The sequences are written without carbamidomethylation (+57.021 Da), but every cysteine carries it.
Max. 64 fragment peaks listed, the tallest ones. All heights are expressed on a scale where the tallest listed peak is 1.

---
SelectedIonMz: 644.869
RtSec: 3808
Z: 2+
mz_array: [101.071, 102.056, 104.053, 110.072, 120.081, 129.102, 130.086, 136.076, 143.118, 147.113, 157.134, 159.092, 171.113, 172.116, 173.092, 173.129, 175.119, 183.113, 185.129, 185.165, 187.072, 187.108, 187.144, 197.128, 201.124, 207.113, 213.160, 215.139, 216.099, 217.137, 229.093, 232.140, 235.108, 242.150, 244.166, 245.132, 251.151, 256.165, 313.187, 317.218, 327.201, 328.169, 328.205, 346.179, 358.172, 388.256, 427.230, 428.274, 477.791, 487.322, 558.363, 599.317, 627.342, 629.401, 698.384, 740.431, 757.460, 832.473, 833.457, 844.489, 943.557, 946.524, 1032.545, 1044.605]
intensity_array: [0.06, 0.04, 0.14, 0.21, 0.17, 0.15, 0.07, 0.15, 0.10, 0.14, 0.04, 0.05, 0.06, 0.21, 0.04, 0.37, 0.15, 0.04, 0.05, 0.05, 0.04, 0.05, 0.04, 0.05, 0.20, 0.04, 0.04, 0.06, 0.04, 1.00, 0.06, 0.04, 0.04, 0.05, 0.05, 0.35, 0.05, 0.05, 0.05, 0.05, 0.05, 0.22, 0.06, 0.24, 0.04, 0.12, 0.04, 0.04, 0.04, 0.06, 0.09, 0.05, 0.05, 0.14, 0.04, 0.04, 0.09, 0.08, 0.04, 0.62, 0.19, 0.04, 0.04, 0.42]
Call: MITVSQAAVAAVK, 0.99
Modified residues: none; Formula: C56H101N15O17S; Calculated monoisotopic mass: 1287.7221 Da; Share of listed intensity explained: 71%; Bonds covered: 10 of 12; Observed mass: 1287.723 Da
Matched peaks:
217.137 a(2)+
844.489 y(9)+
1044.605 y(11)+
173.129 TV-CO internal
245.132 b(2)+
346.179 b(3)+
328.169 b(3)-H2O+
201.124 TV internal
943.557 y(10)+
129.102 y(1)-H2O+
104.053 immonium M
147.113 y(1)+
629.401 y(7)+
388.256 y(4)+
143.118 AV-CO internal
757.460 y(8)+
558.363 y(6)+
130.086 y(1)-NH3+
215.139 IT internal
487.322 y(5)+
171.113 AV internal
101.071 immonium Q
242.150 AAV internal
317.218 y(3)+
187.108 VS internal
197.128 IT-H2O internal
313.187 AAVA internal
740.431 y(8)-NH3+
187.144 IT-CO internal
358.172 SQAA internal
216.099 SQ internal
183.113 TV-H2O internal

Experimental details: Material from Methylocystis hydrogenophila was analysed. Experimental condition: strain: SC2; material: cells. The peptides result from digestion with trypsin. Run on Q Exactive.